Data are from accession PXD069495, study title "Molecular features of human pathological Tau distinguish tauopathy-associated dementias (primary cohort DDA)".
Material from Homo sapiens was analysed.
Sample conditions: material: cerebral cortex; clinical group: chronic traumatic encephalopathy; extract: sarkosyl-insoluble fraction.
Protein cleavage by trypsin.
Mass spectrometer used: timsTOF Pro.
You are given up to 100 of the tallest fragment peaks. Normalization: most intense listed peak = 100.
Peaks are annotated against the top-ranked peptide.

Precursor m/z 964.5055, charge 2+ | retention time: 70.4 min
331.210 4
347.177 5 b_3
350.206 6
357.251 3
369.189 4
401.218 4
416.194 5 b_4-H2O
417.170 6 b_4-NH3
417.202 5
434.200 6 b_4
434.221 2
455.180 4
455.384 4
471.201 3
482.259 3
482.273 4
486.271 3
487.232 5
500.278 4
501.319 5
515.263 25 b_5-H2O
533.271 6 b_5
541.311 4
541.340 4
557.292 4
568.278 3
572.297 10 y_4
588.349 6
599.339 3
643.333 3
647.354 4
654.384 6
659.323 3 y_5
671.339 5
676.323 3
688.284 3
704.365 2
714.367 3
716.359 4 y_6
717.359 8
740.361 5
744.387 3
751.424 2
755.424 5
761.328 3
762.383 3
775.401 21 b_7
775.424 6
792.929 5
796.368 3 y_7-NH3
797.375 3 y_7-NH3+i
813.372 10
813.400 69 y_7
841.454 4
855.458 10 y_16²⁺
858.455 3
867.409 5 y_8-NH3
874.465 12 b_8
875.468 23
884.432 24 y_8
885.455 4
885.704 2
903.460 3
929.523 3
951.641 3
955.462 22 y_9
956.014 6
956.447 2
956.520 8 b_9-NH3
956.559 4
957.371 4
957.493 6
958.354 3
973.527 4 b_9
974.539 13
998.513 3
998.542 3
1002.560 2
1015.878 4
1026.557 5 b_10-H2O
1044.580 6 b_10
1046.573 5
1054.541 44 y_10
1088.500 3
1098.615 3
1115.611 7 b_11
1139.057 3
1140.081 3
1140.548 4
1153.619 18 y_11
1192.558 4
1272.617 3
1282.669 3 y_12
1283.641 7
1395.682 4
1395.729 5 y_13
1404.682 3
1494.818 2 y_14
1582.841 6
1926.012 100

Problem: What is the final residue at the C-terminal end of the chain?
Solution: R, arginine.

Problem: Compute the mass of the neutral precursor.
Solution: 1926.996 Da, where the mass equals 2 times (m/z − 1.00728).

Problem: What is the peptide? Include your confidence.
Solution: AFQSVLEVVAAPGSPYHR
Conf.: 0.99
Next best: -

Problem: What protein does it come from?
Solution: Huntingtin (HTT, P42858), residues 3111 to 3128.

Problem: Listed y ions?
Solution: y4, y5, y6, y7, y8, y9, y10, y11, y12, y13, y14 and y16.

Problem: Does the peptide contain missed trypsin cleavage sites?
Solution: The peptide contains none.